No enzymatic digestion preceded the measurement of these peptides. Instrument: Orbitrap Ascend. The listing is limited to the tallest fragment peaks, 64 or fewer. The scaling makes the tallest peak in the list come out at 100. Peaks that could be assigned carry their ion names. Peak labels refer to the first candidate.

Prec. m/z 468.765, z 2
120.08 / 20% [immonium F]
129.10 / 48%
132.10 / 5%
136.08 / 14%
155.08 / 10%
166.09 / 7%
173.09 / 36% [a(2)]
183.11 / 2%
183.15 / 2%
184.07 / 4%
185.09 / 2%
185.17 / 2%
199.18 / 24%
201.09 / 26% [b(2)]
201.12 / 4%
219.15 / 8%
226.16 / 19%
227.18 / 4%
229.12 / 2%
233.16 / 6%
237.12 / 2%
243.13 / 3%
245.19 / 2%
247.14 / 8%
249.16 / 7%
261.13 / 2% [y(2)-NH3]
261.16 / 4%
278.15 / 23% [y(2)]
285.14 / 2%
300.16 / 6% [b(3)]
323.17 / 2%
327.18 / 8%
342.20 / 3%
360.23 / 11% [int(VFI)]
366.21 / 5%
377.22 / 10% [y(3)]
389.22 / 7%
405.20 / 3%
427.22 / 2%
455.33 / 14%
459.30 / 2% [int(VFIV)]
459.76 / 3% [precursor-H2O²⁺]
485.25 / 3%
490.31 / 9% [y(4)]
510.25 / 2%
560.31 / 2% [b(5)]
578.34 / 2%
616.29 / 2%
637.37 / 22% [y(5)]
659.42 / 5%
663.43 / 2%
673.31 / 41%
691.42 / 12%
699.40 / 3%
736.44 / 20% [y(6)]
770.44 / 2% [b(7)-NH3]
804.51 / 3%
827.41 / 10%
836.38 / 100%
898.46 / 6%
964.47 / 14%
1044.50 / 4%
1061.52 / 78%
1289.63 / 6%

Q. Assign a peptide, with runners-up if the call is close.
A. AEVFIVKM - 99%

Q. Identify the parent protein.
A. RNA-binding protein 25 (RBM25, P49756), residues 819 to 826.